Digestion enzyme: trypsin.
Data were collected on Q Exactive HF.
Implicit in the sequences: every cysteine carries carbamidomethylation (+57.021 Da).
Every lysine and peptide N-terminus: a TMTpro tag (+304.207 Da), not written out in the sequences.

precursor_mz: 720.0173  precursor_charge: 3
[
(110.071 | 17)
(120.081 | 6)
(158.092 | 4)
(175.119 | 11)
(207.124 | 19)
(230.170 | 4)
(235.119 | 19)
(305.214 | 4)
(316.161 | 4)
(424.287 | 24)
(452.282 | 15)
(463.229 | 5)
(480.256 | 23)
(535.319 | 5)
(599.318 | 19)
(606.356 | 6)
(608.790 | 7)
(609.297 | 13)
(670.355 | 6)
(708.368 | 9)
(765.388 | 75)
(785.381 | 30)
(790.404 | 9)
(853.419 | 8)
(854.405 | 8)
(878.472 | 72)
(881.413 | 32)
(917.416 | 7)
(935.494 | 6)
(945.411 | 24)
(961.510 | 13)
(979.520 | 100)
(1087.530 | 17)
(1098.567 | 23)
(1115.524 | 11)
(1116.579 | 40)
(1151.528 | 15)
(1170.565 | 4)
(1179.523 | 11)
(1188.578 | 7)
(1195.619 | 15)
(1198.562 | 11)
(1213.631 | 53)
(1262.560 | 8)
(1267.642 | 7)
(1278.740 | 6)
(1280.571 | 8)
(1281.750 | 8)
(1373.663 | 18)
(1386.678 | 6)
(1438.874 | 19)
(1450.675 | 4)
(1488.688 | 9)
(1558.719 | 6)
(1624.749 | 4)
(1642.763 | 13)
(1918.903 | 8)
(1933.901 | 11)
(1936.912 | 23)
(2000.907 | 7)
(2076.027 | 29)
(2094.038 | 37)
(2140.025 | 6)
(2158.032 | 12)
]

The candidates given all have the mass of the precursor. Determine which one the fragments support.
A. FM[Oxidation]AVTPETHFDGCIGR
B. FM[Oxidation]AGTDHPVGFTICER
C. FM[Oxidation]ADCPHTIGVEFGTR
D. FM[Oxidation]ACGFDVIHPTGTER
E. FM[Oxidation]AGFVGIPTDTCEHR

C, i.e. FM[Oxidation]ADCPHTIGVEFGTR. The number of matched b and y ions is 5 for A, 5 for B, 19 for C, 5 for D and 5 for E.

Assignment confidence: near certain
Marked peaks:
  979.520 y9+
  765.388 y7+
  878.472 y8+
  1213.631 y11+
  1116.579 y10+
  881.413 b5-CH4SO+
  785.381 b4+
  945.411 b5+
  424.287 a1+
  480.256 y4+
  1098.567 y10-H2O+
  235.119 int(PH)
  207.124 int(PH-CO)
  599.318 b2+
  1373.663 y12+
  110.071 immonium H
  1151.528 a7+
  1195.619 y11-H2O+
  452.282 b1+
  609.297 y5+
  1642.763 y15-CH4SO+
  961.510 y9-H2O+
  2158.032 precursor+
  175.119 y1+
  1179.523 b7+
  1115.524 b7-CH4SO+
  1488.688 y13+
  708.368 y6+
  1262.560 b8-H2O+
  1280.571 b8+
  917.416 a5+
  670.355 b3+
  606.356 b3-CH4SO+
  1386.678 b10-CH4SO+
  120.081 immonium F
  535.319 b2-CH4SO+
  463.229 y4-NH3+
  1450.675 b10+
  158.092 y1-NH3+
  305.214 cleaved tag
  316.161 y3-NH3+